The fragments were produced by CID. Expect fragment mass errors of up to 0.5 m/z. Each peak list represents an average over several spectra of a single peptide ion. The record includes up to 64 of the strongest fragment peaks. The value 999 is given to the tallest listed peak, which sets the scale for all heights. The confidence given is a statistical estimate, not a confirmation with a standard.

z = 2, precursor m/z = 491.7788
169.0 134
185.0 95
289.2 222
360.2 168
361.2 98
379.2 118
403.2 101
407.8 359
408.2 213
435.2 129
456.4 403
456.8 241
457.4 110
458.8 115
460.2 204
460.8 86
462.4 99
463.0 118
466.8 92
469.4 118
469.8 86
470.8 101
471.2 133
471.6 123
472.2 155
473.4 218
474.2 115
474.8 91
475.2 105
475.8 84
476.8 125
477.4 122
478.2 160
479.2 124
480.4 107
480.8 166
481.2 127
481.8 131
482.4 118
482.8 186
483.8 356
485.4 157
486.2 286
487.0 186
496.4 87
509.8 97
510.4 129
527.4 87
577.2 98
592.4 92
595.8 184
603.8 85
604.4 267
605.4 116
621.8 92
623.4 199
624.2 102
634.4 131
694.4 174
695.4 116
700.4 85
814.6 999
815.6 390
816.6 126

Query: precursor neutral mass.
The value is 981.543 Da, the product of (m/z − 1.00728) and 2.

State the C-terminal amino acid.
R = arginine.

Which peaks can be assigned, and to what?
289.2 (y3), 360.2 (y4), 379.2 (b4), 407.8 (y8^2), 456.4 (y9^2), 473.4 (y5), 482.8 (parent-H2O^2), 510.4 (b5), 604.4 (y6), 623.4 (b6), 694.4 (b7), 700.4 (y7-NH3), 814.6 (y8), 815.6 (y8+i)

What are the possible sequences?
1. APPLMIAGGR - 0.99

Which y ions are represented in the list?
y3, y4, y5, y6, y8 and y9.

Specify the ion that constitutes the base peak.
mz=814.6; ion=y8; description=the last 8 residues (PLMIAGGR), charge 1+

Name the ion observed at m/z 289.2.
m/z 289.2 corresponds to y3, i.e. the last 3 residues (GGR), charge 1+.

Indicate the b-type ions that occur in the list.
b4, b5, b6 and b7.